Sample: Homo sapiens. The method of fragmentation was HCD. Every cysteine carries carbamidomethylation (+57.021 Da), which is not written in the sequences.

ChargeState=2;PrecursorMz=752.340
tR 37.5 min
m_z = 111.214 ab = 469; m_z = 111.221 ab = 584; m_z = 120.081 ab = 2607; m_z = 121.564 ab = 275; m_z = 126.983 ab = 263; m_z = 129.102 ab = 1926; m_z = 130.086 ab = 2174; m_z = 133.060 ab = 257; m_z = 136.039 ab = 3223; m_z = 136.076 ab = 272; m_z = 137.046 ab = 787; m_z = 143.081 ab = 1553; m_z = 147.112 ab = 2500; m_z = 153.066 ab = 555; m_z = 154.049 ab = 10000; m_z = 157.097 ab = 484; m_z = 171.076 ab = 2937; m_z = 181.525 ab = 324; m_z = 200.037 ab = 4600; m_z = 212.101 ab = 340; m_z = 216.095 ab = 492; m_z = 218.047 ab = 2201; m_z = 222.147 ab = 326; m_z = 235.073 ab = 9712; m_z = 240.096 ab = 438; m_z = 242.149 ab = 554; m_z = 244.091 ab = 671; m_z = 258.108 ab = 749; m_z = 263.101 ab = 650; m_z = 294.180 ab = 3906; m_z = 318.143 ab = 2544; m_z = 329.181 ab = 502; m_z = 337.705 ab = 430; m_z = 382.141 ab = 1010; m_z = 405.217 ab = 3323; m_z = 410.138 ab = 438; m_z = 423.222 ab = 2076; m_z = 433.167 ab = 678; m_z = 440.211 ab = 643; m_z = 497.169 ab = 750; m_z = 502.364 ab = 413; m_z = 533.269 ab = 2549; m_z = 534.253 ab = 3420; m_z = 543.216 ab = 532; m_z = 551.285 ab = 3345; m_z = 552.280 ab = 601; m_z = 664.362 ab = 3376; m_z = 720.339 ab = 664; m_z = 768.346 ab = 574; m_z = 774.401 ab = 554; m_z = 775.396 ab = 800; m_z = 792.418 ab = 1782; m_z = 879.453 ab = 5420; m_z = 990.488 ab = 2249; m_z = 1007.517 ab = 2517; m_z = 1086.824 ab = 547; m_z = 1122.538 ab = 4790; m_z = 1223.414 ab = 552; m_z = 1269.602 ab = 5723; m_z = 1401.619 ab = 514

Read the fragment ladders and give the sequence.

The precursor at m/z 752.340 with charge 2+ has a neutral mass of 1502.665 Da.

y ions: C-terminus first, starting mass water plus a proton (19.018):
y1 147.112: +128.094 = K
y2 294.180: +147.068 = F
y3 423.222: +129.042 = E
y4 551.285: +128.063 = Q
y5 664.362: +113.077 = L/I
y6 792.418: +128.056 = Q
y7 879.453: +87.035 = S
y8 1007.517: +128.064 = Q
y9 1122.538: +115.021 = D
y10 1269.602: +147.064 = F
MH+ exceeds the last y ion by 234.07, corresponding to possibly M(+15.99) + S (order not shown)

Here is the b series, read from the N-terminus and starting from a proton (1.007):
b2 235.073: +234.066 = possibly M(+15.99) + S (order not shown)
b3 382.141: +147.068 = F
b4 497.169: +115.028 = D

These singly charged ions give only part of the sequence: [gap 234.066]FDQSQLQEFK. I and L are not distinguished.

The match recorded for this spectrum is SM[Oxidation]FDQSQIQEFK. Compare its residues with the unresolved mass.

- SM[Oxidation]: calculated 234.067, observed 234.066
The whole peptide comes to 1502.671 Da, against 1502.665 measured.

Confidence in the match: 99%
Fragment ions: y1+ at 147.112, y2+ at 294.180, y3+ at 423.222, y4+ at 551.285, y5+ at 664.362, y6+ at 792.418, y7+ at 879.453, y8+ at 1007.517, y9+ at 1122.538, y10+ at 1269.602, b2+ at 235.073, b3+ at 382.141, b4+ at 497.169, y1-H2O+ at 129.102, y1-NH3+ at 130.086, y3-H2O+ at 405.217, y4-H2O+ at 533.269, y4-NH3+ at 534.253, y6-H2O+ at 774.401, y6-NH3+ at 775.396, y8-NH3+ at 990.488, b2-CH4SO+ at 171.076, b3-CH4SO+ at 318.143, b4-CH4SO+ at 433.167, prec-CH4SO++ at 720.339, int(QS) at 216.095, int(QE-H2O) at 240.096, int(QI) at 242.149, int(DQ) at 244.091, int(QE) at 258.108, int(FD) at 263.101, int(SQI) at 329.181, int(M[Oxidation]FD) at 410.138, imm(F) at 120.081